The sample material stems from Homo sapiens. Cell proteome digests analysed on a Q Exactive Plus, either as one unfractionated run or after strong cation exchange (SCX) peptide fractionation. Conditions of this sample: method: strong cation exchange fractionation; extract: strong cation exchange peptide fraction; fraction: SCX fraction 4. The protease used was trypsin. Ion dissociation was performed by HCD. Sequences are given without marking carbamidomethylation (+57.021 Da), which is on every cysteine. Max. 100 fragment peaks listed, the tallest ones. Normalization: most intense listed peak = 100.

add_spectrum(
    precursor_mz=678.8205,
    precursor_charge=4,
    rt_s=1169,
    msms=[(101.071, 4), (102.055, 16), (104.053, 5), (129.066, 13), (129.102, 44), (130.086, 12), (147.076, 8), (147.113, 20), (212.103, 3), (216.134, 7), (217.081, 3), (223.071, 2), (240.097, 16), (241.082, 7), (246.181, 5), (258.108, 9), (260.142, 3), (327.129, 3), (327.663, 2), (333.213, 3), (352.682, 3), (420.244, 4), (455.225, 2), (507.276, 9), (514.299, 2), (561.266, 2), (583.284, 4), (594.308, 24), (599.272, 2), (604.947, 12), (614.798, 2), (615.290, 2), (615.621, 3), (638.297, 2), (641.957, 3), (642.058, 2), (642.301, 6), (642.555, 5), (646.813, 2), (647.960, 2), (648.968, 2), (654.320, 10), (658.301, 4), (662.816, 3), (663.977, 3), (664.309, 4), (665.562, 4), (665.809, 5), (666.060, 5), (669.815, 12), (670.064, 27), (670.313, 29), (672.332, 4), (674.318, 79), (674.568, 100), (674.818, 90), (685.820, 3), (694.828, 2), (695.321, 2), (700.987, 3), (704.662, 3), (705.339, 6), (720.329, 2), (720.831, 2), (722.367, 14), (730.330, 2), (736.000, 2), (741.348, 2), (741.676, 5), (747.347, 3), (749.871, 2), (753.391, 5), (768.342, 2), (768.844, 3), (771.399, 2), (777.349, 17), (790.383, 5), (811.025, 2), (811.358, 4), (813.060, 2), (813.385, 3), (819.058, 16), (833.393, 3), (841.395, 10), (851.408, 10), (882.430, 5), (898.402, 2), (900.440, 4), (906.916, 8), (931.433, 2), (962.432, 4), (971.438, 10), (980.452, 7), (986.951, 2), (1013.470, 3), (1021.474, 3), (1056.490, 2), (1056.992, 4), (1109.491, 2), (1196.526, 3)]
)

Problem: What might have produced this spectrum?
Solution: EQSKQAVEMKNDKSEEEQSSSSVK (0.99)

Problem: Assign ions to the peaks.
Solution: 101.071 is immonium Q, 102.055 is a1, 104.053 is immonium M, 129.102 is y1-H2O, 130.086 is y1-NH3, 147.113 is y1, 216.134 is internal SK, 217.081 is internal SE, 240.097 is b2-H2O, 241.082 is b2-NH3, 246.181 is y2, 258.108 is b2, 260.142 is internal MK, 327.129 is b3-H2O, 327.663 is b6-H2O++, 333.213 is y3, 352.682 is y7-H2O++, 420.244 is y4, 455.225 is b4-H2O, 507.276 is y5, 561.266 is y15+++, 583.284 is b5-H2O, 594.308 is y6, 604.947 is y16+++, 647.960 is y17+++, 654.320 is b6-H2O, 662.816 is y12++, 664.309 is b17+++, 672.332 is b6, 674.318 is precursor-H2O++++, 674.568 is precursor-NH3++++, 674.818 is precursor-NH3++++ isotope, 685.820 is b12-H2O++, 694.828 is b12++, 704.662 is y19+++, 705.339 is y7-NH3, 720.329 is y13++, 720.831 is y13++ isotope, 722.367 is y7, 736.000 is b19+++, 747.347 is y20+++, 749.871 is b13-H2O++, 753.391 is b7-H2O, 768.342 is y14-H2O++, 768.844 is y14-H2O++ isotope, 771.399 is b7, 777.349 is y14++, 819.058 is y22+++, 833.393 is y8-H2O, 841.395 is y15++, 851.408 is y8, 882.430 is b8-H2O, 898.402 is y16-NH3++, 900.440 is b8, 906.916 is y16++, 931.433 is b16++, 971.438 is y17++, 980.452 is y9, 986.951 is b17-H2O++, 1013.470 is b9-H2O, 1056.490 is y19++, 1056.992 is y19++ isotope, 1109.491 is y10, 1196.526 is y11

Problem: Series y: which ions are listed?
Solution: y1, y2, y3, y4, y5, y6, y7, y8, y9, y10, y11, y12, y13, y14, y15, y16, y17, y19, y20 and y22.

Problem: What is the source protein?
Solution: Heterogeneous nuclear ribonucleoproteins C1/C2 (HNRNPC, P07910), residues 220 to 243.

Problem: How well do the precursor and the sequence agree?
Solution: Theoretical m/z = 678.8212, thus error = -1.0 ppm.

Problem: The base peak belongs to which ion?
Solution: The ion precursor-NH3++++ gives the peak at m/z 674.568; it corresponds to the whole peptide after loss of ammonia.